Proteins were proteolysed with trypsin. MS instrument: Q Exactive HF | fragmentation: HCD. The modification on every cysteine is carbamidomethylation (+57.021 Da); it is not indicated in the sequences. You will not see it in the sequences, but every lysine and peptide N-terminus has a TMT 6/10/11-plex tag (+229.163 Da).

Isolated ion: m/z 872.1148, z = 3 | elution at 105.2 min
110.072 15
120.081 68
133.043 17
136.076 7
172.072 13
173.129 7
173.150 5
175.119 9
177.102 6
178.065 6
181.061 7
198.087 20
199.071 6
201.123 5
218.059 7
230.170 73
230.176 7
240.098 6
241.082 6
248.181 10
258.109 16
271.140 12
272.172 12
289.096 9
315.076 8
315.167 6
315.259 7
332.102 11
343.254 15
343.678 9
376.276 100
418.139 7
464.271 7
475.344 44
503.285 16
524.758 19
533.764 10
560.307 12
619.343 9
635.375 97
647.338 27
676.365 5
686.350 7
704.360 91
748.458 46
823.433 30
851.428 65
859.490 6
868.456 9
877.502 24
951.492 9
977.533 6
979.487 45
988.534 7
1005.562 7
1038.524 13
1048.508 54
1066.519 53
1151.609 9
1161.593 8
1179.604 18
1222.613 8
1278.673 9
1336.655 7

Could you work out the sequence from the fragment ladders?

The precursor has m/z 872.1148 and charge 3+, which gives a neutral mass of 2613.323 Da.

y series read C-terminus first; origin at water plus a proton (19.018):
y1 376.276: +357.258 = K(+229.16)
y2 475.344: +99.068 = V
y3 635.375: +160.031 = C(+57.02)
y4 748.458: +113.083 = L/I
y5 877.502: +129.044 = E
y6 1005.562: +128.060 = Q
y8 1222.613: +217.051 = a gap that may be C(+57.02) + G (this step gives no order)
y9 1336.655: +114.042 = N
Step from the final y ion to the whole peptide (MH+): 1277.67 = a gap, left open

The b ions, taken from the N-terminus, build up from a proton (1.007):
b1 343.254: +342.247 = L/I with the terminal +229.16
b2 503.285: +160.031 = C(+57.02)
b3 560.307: +57.022 = G
b4 647.338: +87.031 = S
b5 704.360: +57.022 = G
b6 851.428: +147.068 = F
b7 979.487: +128.059 = Q
b8 1066.519: +87.032 = S
b9 1179.604: +113.085 = L/I
b10 1278.673: +99.069 = V

These singly charged ions give only part of the sequence: LCGSGFQSLVN(217.051 Da)QELCVK. L is written for L/I.

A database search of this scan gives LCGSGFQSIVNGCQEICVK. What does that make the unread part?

217.051: GC(+57.02), 217.052 by calculation
Total: 2613.312 Da calculated, 2613.323 Da from the precursor.

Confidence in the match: almost certain, 99%
Matched peaks: 376.276 y1, 475.344 y2, 635.375 y3, 748.458 y4, 877.502 y5, 1005.562 y6, 1222.613 y8, 1336.655 y9, 343.254 b1, 503.285 b2, 560.307 b3, 647.338 b4, 704.360 b5, 851.428 b6, 979.487 b7, 1066.519 b8, 1179.604 b9, 1278.673 b10, 859.490 y5-H2O, 988.534 y6-NH3, 686.350 b5-H2O, 1048.508 b8-H2O, 1161.593 b9-H2O, 315.259 a1, 619.343 a4, 676.365 a5, 823.433 a6, 951.492 a7, 1038.524 a8, 1151.609 a9, 172.072 int. NG, 173.129 int. SI-CO, 201.123 int. SI, 218.059 int. CG, 240.098 int. QE-H2O, 258.109 int. QE, 271.140 int. VNG, 289.096 int. CQ, 332.102 int. NGC, 418.139 int. CQE, 120.081 imm F, 133.043 imm C(cam), 230.170 whole tag